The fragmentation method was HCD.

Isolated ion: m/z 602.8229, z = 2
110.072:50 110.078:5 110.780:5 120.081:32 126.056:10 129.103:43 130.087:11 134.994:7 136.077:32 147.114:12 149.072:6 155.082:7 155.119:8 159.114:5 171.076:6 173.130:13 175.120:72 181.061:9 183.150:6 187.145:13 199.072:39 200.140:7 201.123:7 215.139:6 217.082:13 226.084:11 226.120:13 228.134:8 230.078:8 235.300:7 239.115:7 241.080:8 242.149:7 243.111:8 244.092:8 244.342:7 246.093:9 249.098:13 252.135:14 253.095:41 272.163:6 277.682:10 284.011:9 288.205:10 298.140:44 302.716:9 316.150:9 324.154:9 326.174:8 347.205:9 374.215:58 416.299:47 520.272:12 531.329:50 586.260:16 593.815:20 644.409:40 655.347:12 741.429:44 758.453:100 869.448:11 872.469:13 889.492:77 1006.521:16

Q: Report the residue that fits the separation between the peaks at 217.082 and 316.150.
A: Gap of 99.068 observed, consistent with residue mass 99.068 for valine (V).

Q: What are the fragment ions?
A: 175.120 -> y1 +R, 288.205 -> y2 +L, 416.299 -> y3 +K, 531.329 -> y4 +D, 644.409 -> y5 +L, 758.453 -> y6 +N, 889.492 -> y7 +M, 217.082 -> b2 +ES, 316.150 -> b3 +V, 741.429 -> y6-NH3, 872.469 -> y7-NH3, 199.072 -> b2-H2O, 298.140 -> b3-H2O, 593.815 -> precursor-H2O++, 200.140 -> NL-CO internal, 228.134 -> NL internal, 246.093 -> MN internal

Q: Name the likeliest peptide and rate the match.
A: ESVMNLDKLR
How sure: very high
Runners-up: none close

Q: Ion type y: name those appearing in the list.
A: y1, y2, y3, y4, y5, y6 and y7.

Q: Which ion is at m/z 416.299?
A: m/z 416.299 is due to y3, that is, the last 3 residues (KLR), charge 1+.